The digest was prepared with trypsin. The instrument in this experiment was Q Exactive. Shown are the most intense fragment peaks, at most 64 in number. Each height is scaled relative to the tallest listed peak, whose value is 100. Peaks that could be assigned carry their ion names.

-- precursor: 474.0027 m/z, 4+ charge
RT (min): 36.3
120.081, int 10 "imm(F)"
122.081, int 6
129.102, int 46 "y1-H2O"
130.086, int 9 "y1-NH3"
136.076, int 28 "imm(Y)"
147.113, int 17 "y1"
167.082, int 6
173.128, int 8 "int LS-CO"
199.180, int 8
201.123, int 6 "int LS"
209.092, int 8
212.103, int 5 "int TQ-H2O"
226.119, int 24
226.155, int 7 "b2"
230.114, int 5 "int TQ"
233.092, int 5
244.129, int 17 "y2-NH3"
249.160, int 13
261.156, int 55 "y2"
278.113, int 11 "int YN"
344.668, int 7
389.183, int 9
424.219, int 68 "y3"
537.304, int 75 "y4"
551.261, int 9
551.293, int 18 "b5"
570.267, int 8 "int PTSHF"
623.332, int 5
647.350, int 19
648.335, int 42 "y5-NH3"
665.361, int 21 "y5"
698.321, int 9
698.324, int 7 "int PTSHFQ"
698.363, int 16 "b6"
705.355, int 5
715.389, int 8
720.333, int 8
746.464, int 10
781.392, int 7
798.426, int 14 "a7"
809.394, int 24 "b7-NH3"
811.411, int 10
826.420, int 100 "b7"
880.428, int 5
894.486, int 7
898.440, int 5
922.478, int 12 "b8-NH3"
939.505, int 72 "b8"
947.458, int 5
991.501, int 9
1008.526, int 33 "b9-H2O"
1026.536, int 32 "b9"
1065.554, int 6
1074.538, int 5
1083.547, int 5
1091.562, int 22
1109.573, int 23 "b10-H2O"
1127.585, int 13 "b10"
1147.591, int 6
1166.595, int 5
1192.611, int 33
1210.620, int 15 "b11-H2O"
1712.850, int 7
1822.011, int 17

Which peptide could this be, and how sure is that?
KPTSHFQLSTTQLYNK, 99%